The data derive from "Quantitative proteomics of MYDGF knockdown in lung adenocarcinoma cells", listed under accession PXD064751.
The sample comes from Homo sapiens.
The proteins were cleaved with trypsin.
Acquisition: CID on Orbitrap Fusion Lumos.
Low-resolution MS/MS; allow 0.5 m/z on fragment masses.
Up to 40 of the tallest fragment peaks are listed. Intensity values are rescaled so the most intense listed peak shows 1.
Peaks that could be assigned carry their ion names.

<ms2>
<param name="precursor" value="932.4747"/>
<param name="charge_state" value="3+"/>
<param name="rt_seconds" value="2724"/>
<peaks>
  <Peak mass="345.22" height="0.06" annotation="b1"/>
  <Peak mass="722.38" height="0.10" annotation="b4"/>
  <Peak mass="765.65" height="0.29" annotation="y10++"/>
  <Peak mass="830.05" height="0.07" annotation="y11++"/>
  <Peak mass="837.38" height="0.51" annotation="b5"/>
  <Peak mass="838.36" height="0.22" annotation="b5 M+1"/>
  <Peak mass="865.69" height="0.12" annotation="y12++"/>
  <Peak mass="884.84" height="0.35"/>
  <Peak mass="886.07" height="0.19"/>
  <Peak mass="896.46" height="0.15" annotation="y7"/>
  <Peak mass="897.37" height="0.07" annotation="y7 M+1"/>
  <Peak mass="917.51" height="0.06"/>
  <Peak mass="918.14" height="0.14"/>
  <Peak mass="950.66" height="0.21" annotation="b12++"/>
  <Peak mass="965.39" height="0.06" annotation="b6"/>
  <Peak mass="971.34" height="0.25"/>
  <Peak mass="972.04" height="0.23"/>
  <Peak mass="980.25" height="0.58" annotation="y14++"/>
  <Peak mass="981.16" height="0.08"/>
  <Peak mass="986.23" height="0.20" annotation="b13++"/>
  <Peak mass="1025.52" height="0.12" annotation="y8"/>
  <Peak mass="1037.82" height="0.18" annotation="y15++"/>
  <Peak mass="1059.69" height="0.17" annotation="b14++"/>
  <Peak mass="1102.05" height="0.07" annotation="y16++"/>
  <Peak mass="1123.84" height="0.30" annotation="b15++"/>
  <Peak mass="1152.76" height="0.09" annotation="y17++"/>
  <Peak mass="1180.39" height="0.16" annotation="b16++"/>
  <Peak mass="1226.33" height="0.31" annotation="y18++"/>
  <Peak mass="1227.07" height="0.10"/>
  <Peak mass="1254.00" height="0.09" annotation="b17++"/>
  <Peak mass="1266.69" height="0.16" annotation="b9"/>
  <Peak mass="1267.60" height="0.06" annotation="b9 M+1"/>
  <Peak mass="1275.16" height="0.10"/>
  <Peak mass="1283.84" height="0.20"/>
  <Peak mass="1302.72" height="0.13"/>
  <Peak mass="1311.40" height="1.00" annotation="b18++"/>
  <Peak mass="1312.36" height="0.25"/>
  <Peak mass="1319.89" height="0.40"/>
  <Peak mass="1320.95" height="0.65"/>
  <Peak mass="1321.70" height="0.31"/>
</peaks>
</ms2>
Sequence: (+229.16)-DFTEDQTAEFK(+229.16)EAFQLFDR (firm)
Modifications: a TMT 6/10/11-plex tag on the N-terminus and a TMT 6/10/11-plex tag on K11 | Formula: C121[13C]8H189N27[15N]2O40 | Calculated mass: 2794.3856 Da | Intensity explained: 61% | Cleavages seen: 17 of 18 | Protein: Myosin light polypeptide 6 (MYL6, P60660) | Residues: 3-21 | Taxon: Homo sapiens | Measured neutral mass: 2794.402 Da | Termini: one end was not made by the enzyme | Order not fixed by the main ion series: F10-K11